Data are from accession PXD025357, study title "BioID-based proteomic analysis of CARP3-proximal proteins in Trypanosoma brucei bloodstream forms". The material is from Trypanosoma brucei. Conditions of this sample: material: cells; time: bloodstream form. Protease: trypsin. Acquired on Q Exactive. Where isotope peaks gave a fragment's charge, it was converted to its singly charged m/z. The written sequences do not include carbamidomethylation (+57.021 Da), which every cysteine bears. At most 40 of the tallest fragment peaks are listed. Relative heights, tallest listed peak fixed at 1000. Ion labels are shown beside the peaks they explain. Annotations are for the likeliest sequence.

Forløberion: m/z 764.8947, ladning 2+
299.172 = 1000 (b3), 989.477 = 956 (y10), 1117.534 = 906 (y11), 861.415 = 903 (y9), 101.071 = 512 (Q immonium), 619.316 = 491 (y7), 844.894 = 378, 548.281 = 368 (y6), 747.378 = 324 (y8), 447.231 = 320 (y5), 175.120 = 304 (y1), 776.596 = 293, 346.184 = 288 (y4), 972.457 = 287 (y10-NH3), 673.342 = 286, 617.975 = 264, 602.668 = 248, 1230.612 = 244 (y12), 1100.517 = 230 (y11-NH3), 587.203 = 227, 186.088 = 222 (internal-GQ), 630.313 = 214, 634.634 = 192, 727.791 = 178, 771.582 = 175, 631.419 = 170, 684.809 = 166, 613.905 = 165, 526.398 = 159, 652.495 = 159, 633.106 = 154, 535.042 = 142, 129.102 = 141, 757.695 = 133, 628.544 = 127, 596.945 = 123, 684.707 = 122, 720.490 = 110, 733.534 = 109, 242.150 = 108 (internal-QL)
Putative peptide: LGQLQQNQATTGGGR (secure)
Modified residues: none
Calculated monoisotopic mass: 1527.7754 Da
Mass error: -0.3 ppm
Explained intensity: 63%
Cleavages seen: 10 of 14